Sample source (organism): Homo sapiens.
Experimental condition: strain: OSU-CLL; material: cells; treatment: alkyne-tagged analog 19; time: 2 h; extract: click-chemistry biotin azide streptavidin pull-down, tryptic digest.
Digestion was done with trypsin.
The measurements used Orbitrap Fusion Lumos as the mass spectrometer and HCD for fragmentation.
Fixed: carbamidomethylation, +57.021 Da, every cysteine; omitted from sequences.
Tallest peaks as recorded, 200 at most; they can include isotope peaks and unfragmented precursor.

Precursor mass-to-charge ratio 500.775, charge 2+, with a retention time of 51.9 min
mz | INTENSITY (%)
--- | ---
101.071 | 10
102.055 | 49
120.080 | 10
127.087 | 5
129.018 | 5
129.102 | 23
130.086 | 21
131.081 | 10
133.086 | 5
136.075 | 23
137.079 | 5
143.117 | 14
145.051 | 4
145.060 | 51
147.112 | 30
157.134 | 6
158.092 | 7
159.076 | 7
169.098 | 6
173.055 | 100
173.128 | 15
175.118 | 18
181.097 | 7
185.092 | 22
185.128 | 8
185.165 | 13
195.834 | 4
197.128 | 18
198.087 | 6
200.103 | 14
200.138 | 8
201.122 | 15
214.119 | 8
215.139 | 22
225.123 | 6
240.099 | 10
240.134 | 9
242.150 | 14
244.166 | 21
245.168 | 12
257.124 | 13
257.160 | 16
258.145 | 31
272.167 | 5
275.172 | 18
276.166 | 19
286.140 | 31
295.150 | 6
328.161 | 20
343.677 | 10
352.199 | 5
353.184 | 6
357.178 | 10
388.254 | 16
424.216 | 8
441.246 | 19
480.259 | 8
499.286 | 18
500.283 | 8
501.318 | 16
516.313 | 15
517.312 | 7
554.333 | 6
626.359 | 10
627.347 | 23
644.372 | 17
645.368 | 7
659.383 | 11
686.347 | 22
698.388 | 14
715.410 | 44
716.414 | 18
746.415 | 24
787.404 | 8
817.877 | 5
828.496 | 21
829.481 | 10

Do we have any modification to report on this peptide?
Yes - carbamylation on the N-terminus.

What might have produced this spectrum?
[+43.0058]-ELAQQIQK
Confidence: fairly high, 90%

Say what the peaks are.
m/z 147.112: y1
m/z 275.172: y2
m/z 388.254: y3
m/z 516.313: y4
m/z 644.372: y5
m/z 715.410: y6
m/z 828.496: y7
m/z 173.055: b1
m/z 286.140: b2
m/z 357.178: b3
m/z 129.102: y1-H2O
m/z 130.086: y1-NH3
m/z 257.160: y2-H2O
m/z 627.347: y5-NH3
m/z 698.388: y6-NH3
m/z 145.060: a1
m/z 258.145: a2
m/z 157.134: int LA-CO
m/z 185.128: int LA
m/z 200.103: int AQ
m/z 242.150: int QI
m/z 257.124: int QQ
m/z 328.161: int AQQ
m/z 441.246: int LAQQ
m/z 101.071: immonium Q
m/z 102.055: immonium E
m/z 517.312: y4 isotope
m/z 716.414: y6 isotope

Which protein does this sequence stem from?
Eukaryotic initiation factor 4A-I (EIF4A1, P60842), residues 111 to 118; number of other genes with the same peptide: 1.

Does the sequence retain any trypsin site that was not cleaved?
No missed sites.

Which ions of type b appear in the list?
b1, b2 and b3.

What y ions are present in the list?
y1, y2, y3, y4, y5, y6 and y7.